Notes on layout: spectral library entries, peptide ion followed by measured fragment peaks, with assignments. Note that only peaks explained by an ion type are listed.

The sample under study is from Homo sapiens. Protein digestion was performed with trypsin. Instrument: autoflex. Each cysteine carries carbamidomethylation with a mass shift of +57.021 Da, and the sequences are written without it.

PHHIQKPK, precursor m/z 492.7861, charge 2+
- 235.115 = 0.168 b2
- 244.163 = 0.057 y2
- 372.174 = 0.286 b3
- 375.729 = 0.086 y6(2+)
- 444.264 = 0.190 y7(2+)
- 467.253 = 0.091 b4-H2O
- 483.294 = 0.048 y4-NH3
- 485.257 = 0.094 b4
- 500.319 = 0.094 y4
- 507.303 = 0.108 internal HIQK
- 613.319 = 0.073 b5
- 613.403 = 0.047 y5
- 733.423 = 0.058 y6-NH3
- 741.411 = 0.191 b6
- 750.459 = 1.000 y6
- 887.516 = 0.104 y7
P(correct): 0.99